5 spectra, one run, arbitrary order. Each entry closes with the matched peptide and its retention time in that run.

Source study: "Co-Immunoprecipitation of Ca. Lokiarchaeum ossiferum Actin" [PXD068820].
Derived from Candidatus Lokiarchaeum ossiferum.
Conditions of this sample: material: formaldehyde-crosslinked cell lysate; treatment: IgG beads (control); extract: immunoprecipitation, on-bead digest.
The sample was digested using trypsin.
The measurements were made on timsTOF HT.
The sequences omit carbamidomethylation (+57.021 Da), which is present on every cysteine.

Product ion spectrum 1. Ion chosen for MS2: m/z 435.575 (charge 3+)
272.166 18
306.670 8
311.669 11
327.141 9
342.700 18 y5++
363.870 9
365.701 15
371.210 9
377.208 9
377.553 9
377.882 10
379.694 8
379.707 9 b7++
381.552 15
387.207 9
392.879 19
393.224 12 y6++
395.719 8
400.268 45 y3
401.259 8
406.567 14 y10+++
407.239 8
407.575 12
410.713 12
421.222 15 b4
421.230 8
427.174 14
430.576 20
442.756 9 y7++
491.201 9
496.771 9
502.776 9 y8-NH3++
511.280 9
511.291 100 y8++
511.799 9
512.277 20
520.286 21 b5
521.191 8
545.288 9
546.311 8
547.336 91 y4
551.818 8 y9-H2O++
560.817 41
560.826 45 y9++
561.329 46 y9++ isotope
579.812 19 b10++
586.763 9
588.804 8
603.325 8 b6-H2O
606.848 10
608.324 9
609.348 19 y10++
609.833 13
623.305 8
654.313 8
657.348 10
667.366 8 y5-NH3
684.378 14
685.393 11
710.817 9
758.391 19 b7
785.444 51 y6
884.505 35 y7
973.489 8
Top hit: SPVHVTHFPRK, confident, 99%
RT (min): 18.7

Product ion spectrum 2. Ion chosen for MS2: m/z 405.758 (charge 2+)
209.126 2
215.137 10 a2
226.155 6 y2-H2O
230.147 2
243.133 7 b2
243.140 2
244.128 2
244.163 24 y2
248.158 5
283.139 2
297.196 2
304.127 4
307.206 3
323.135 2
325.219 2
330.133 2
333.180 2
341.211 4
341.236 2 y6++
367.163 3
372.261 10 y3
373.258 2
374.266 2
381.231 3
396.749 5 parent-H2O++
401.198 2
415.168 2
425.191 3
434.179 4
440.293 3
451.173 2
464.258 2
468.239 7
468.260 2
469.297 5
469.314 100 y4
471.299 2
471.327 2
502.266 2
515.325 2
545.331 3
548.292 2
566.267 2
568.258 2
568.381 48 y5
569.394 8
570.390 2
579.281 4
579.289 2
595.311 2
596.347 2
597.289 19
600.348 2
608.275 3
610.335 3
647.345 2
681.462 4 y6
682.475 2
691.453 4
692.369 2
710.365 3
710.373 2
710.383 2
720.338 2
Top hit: ELVPKPK, confident, 99%
RT (min): 19.3

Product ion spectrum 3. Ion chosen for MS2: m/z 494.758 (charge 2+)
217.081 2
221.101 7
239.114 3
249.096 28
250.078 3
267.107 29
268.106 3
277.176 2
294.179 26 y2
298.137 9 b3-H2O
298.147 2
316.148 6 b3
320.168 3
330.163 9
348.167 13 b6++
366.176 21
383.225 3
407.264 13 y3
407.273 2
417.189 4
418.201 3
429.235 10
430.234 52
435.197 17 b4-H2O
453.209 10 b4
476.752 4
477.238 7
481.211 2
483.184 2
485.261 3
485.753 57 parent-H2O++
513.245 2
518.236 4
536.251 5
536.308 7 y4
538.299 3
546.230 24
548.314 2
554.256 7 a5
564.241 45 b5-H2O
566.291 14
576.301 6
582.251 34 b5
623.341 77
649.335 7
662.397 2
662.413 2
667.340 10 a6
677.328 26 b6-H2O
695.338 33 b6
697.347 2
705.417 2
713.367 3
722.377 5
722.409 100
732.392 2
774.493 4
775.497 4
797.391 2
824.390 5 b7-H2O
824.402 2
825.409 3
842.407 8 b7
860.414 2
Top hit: DISHEIFK, probable, 90%
RT (min): 27.1

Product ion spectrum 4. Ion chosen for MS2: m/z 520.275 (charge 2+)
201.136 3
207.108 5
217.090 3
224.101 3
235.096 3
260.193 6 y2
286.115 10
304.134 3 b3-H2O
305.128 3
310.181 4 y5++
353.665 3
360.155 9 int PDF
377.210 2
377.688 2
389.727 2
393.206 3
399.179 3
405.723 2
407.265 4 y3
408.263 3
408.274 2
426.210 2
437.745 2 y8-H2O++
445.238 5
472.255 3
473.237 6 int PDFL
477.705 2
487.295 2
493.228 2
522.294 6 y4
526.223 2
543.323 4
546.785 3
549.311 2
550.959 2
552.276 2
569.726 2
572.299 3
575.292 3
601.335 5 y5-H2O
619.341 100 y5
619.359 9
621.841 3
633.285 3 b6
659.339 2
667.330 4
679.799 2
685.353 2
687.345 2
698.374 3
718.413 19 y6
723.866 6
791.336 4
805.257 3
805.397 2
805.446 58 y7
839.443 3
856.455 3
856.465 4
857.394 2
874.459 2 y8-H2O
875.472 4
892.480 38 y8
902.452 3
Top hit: FSSVPDFLK, confident, 99%
RT (min): 47.5

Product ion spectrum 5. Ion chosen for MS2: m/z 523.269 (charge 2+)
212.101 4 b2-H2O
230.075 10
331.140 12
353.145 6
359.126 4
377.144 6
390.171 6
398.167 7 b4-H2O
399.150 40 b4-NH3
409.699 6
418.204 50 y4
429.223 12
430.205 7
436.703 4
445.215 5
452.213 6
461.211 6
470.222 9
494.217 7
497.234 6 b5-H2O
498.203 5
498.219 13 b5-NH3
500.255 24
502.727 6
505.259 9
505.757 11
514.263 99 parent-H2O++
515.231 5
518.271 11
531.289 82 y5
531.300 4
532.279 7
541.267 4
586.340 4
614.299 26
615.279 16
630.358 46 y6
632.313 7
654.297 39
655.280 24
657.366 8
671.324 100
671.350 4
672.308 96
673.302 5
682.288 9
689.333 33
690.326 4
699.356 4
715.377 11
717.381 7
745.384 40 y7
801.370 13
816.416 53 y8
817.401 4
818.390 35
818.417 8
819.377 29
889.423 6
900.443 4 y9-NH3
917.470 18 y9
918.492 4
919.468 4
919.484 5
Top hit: QTADVLGEGR, confident, 99%
RT (min): 24.5